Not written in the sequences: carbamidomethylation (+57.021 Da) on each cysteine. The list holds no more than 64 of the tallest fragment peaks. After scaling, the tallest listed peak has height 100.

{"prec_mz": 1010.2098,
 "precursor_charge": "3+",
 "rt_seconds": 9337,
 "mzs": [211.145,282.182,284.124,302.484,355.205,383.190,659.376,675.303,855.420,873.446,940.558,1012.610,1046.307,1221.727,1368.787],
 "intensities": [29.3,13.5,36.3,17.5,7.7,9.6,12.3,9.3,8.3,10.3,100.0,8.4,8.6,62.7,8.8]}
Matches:
- EYPADVLPLFVAETDFPLAPAITAALQR (60%)
Observed mass: 3027.608 Da
Labelled peaks: internal LP at 211.145 | internal PLA at 282.182 | internal PAD at 284.124 | internal PADV at 383.190 | y6 at 659.376 | b6 at 675.303 | y9 at 940.558 | y12 at 1221.727 | y13 at 1368.787

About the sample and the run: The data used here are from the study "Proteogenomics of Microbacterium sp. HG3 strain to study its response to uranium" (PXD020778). Sample origin: Microbacterium sp. Recorded for this sample: strain: HG3. Enzyme used for proteolysis: trypsin. The mass spectrometer was Q Exactive HF.